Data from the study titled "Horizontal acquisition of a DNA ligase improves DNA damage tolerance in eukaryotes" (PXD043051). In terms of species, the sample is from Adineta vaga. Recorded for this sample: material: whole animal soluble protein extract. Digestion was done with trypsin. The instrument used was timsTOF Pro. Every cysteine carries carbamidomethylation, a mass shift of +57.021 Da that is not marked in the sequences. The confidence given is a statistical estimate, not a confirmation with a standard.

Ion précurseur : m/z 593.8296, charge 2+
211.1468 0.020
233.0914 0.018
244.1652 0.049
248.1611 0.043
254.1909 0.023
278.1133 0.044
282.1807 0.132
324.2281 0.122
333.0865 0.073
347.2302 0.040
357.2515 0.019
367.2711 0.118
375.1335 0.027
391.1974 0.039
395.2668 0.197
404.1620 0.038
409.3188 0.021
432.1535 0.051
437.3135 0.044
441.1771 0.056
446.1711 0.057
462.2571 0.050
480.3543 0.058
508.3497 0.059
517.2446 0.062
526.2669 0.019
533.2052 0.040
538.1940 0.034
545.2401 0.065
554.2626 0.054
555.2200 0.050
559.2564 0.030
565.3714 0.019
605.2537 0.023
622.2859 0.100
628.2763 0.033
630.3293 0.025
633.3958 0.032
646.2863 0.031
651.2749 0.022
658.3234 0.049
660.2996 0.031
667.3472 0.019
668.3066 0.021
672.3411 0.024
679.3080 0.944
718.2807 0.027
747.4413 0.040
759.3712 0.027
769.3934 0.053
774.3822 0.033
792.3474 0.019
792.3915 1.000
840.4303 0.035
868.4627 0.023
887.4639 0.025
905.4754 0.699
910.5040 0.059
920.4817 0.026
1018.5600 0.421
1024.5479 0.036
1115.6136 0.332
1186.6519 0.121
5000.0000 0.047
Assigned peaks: 248.1611 = y2 | 347.2302 = y3 | 462.2571 = y4 | 622.2859 = y5 | 679.3080 = y6 | 792.3915 = y7 | 905.4754 = y8 | 1018.5600 = y9 | 1115.6136 = y10 | 282.1807 = b3 | 395.2668 = b4 | 508.3497 = b5 | 565.3714 = b6 | 840.4303 = b8 | 605.2537 = y5-NH3 | 774.3822 = y7-H2O | 887.4639 = y8-H2O | 367.2711 = a4 | 480.3543 = a5 | 1186.6519 = precursor | 324.2281 = internal-PLI | 333.0865 = internal-GCD | 375.1335 = internal-CDV | 432.1535 = internal-GCDV | 437.3135 = internal-PLII | 446.1711 = internal-IGCD
Best match: APLIIGCDVTK (toss-up, 50%); else APLLIGCDVTK (toss-up, 50%)
I/L variants: identical fragment masses.
Observed mass: 1185.645 Da